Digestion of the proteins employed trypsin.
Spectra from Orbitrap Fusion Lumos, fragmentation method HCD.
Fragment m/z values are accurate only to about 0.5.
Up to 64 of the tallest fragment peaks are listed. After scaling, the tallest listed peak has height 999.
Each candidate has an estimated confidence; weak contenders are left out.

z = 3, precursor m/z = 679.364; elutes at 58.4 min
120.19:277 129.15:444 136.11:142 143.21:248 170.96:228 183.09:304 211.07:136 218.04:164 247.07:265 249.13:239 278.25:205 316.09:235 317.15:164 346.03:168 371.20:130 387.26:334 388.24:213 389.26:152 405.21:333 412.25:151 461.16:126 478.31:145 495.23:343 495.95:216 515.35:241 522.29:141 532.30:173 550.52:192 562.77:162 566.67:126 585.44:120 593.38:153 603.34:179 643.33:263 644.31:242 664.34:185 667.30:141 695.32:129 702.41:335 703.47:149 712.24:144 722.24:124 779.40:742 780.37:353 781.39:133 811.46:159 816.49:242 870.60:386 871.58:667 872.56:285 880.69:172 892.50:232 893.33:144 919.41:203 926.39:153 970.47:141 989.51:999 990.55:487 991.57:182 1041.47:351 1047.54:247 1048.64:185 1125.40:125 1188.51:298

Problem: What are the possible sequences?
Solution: KIYPTVNCQPLGMISLMK
Reliability: 0.99

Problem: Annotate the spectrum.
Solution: 129.15 is y1-H2O | 136.11 is immonium Y | 278.25 is y2 | 387.26 is b3-H2O | 405.21 is b3 | 478.31 is y4 | 495.23 is y9²⁺ | 515.35 is b9-H2O²⁺ | 603.34 is b5 | 702.41 is b6 | 703.47 is b6 13C | 722.24 is y6 | 779.40 is y7 | 780.37 is y7 13C | 816.49 is b7 or y15²⁺ | 892.50 is y8 | 893.33 is y8 13C | 919.41 is b8 | 989.51 is y9 | 990.55 is y9 13C | 1047.54 is b9 | 1048.64 is b9 13C